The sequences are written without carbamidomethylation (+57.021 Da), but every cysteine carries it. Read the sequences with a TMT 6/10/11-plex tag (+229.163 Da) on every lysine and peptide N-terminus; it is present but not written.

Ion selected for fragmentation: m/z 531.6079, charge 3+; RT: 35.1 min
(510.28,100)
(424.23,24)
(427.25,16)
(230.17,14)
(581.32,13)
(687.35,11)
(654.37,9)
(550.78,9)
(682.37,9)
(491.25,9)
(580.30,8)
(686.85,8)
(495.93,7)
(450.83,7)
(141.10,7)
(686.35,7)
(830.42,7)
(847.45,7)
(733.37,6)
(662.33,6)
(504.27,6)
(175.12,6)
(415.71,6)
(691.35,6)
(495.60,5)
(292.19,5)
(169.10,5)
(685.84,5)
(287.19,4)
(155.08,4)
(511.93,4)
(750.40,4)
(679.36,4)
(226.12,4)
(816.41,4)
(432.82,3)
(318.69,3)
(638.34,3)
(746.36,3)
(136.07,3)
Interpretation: GM(ox)GPGTPAGYGR(me)GR - 80% / something else - 20%
Measured neutral mass: 1591.802 Da
Peak identities:
175.12: y1+
679.36: y6+
750.40: y7+
847.45: y8+
424.23: y8++
580.30: y12++
287.19: b1+
491.25: b3+
746.36: b6+
662.33: y6-NH3+
733.37: y7-NH3+
830.42: y8-NH3+
415.71: y8-NH3++
427.25: b3-CH4SO+
581.32: b5-CH4SO+
682.37: b6-CH4SO+
510.28: precursor-CH4SO+++
226.12: internal PAG
136.07: imm(Y)
230.17: cleaved tag

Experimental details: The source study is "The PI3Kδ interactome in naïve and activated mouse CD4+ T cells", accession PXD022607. The specimen is from Mus musculus. Conditions of this sample: material: CD4+ T cell blasts; extract: streptavidin affinity purification; mixed: p110δ-AviTag vs control pull-down, unstimulated vs TCR-stimulated. The sample was digested using trypsin. Setup: Q Exactive Plus, HCD.